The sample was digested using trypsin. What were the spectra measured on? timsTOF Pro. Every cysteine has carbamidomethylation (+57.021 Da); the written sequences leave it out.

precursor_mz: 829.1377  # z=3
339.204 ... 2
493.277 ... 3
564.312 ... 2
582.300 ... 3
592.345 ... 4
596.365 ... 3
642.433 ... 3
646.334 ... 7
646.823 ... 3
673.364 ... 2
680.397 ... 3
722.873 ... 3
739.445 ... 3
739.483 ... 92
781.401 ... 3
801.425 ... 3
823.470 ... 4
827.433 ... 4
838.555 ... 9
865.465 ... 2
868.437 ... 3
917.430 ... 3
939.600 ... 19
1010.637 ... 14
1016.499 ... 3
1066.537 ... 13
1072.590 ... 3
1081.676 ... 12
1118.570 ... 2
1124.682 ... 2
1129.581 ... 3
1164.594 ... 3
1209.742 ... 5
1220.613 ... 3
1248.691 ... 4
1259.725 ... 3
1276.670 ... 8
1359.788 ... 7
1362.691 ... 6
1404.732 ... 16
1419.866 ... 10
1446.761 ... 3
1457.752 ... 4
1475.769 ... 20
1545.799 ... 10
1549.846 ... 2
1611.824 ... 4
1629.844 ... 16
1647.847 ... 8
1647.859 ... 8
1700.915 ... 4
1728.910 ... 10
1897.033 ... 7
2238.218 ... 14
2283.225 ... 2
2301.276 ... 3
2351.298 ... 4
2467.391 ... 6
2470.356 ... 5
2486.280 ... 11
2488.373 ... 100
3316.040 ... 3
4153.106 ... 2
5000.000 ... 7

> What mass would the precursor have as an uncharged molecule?
Neutral mass: 2484.391 Da; formula: (m/z − 1.00728) × 3.

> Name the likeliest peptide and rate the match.
ALSAMGLHSPTPIQAATVPIALLGR 0.99

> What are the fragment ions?
m/z 339.204: internal PIQ
m/z 582.300: b12++
m/z 596.365: y12-H2O++
m/z 642.433: y6+
m/z 739.483: y7+
m/z 781.401: b8+
m/z 823.470: p-NH3+++
m/z 838.555: y8+
m/z 868.437: b9+
m/z 939.600: y9+
m/z 1010.637: y10+
m/z 1066.537: b11+
m/z 1081.676: y11+
m/z 1209.742: y12+
m/z 1276.670: b13+
m/z 1404.732: b14+
m/z 1419.866: y14+
m/z 1457.752: b15-H2O+
m/z 1475.769: b15+
m/z 1629.844: b17-H2O+
m/z 1647.847: b17+
m/z 1728.910: b18-H2O+
m/z 2301.276: y23+
Further peaks fit a co-eluting peptide: HIELVPLHLAHVLVEDEQGLAR/3 at m/z 830.12, with b4+ 493.277, b5+ 592.345, y6+ 673.364, y8+ 917.430, y9+ 1016.499, y10+ 1129.581, b12+ 1359.788, y17+ 1897.033, y20+ 2238.218, y21+ 2351.298